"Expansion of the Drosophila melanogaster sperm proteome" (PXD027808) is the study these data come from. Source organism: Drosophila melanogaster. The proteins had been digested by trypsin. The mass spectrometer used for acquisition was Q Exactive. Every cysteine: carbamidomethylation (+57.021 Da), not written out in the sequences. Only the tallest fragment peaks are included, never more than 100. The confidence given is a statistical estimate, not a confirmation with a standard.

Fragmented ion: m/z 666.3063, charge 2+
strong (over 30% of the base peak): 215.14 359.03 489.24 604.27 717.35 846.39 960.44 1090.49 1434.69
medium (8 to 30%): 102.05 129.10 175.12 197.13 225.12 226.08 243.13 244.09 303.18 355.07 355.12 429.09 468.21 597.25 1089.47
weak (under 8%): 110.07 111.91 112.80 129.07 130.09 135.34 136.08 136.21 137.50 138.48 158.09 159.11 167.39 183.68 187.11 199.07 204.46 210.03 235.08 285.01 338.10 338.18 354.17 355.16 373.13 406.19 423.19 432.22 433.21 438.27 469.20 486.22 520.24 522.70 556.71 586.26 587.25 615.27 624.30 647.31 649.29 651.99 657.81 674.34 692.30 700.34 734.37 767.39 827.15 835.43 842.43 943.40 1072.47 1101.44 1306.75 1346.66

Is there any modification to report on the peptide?
The answer is no.

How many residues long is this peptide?
The peptide is 11 residues long.

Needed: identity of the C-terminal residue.
R, that is, arginine.

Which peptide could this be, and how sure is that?
ELENELDGEQR
Certainty: very strong, 99%

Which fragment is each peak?
175.12 = y1; 303.18 = y2; 432.22 = y3; 489.24 = y4; 604.27 = y5; 717.35 = y6; 846.39 = y7; 960.44 = y8; 1089.47 = y9; 243.13 = b2; 486.22 = b4; 615.27 = b5; 158.09 = y1-NH3; 586.26 = y5-H2O; 943.40 = y8-NH3; 225.12 = b2-H2O; 354.17 = b3-H2O; 468.21 = b4-H2O; 469.20 = b4-NH3; 597.25 = b5-H2O; 102.05 = a1; 215.14 = a2; 226.08 = int. EN-H2O; 244.09 = int. EN; 355.12 = int. ENE-H2O; 373.13 = int. ENE